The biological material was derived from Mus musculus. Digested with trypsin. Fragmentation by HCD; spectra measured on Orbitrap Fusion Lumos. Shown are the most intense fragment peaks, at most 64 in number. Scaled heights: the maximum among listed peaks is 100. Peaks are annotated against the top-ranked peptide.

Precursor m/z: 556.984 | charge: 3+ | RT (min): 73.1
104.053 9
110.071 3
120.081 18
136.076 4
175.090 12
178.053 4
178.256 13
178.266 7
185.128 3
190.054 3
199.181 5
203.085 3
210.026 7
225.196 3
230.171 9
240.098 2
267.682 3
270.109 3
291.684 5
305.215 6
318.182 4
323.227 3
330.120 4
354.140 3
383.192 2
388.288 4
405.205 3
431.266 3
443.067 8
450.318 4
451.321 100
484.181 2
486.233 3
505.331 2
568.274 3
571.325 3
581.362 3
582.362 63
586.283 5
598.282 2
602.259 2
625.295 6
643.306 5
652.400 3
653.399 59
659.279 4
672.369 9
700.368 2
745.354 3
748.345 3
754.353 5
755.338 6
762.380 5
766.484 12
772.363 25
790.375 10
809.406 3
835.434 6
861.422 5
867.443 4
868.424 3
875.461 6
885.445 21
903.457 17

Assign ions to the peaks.
imm M 104.05
imm F 120.08
int. AM-CO 175.09
int. IA 185.13
int. AM 203.09
y2(2+) 291.68
cleaved tag 305.22
int. GFL 318.18
b4-H2O 383.19
int. GFLI 431.27
y1 451.32
b6-H2O 568.27
y2 582.36
b6 586.28
b7-H2O 625.30
b7 643.31
y3 653.40
a8 762.38
y4 766.48
b8-H2O 772.36
b8 790.38
a9 875.46
b9-H2O 885.45
b9 903.46

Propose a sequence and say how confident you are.
  IGTEGQGFLIAMK(+304.21) | 99%

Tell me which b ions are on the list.
b6, b7, b8 and b9.